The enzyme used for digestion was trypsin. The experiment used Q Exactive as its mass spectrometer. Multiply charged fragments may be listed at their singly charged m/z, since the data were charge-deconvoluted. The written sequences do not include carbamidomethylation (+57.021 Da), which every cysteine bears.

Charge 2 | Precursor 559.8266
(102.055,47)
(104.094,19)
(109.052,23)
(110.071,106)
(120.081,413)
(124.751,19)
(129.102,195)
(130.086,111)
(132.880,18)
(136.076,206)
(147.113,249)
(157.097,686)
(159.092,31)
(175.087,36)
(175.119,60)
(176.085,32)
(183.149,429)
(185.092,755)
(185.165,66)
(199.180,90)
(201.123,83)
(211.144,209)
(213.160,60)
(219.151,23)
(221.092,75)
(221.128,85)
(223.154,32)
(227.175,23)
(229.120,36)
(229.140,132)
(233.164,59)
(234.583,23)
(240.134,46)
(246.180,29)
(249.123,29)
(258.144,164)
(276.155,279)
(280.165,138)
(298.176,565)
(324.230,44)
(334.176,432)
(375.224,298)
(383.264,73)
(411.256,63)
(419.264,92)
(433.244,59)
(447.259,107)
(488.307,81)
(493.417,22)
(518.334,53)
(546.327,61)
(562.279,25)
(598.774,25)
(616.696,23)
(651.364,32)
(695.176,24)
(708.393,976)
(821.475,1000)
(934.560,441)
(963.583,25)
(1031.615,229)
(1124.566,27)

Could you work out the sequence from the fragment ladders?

The neutral mass is 1117.639 Da for the 2+ precursor at m/z 559.8266.

y ions: C-terminus first, starting mass water plus a proton (19.018):
y1 147.113: +128.095 = K
y2 276.155: +129.042 = E
y3 375.224: +99.069 = V
y4 488.307: +113.083 = L/I
y6 708.393: +220.086 = a gap (could be G + Y, in either order)
y7 821.475: +113.082 = L/I
y8 934.560: +113.085 = L/I
y9 1031.615: +97.055 = P
Remaining mass between the last y ion and MH+: 87.03 = S

b series, read from the N-terminus, starting from a proton (1.007):
b2 185.092: +184.085 = a gap (could be P + S, in either order)
b3 298.176: +113.084 = L/I
b4 411.256: +113.080 = L/I

Reading, N- to C-terminus: SPLL[220.086 Da]LVEK (unresolved stretches are given as masses). L is written for L/I.

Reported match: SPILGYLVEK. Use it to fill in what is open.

220.086 Da is GY, whose residues add up to 220.085.
The whole peptide comes to 1117.638 Da, against 1117.639 measured.

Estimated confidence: almost certain, 99%
Marked peaks:
Imm-E	102.055
y1-H2O	129.102
y1-NH3	130.086
Imm-Y	136.076
y1	147.113
a2	157.097
internal-PI-CO	183.149
b2	185.092
internal-LV-CO	185.165
internal-IL-CO	199.180
internal-VE-CO	201.123
internal-PI	211.144
internal-LV	213.160
internal-GY	221.092
internal-IL	227.175
internal-VE	229.120
y2-H2O	258.144
y2	276.155
b3-H2O	280.165
b3	298.176
internal-PIL	324.230
internal-LGY	334.176
y3	375.224
a4	383.264
b4	411.256
internal-GYLV	433.244
internal-ILGY	447.259
y4	488.307
y6	708.393
y7	821.475
y8	934.560
y9	1031.615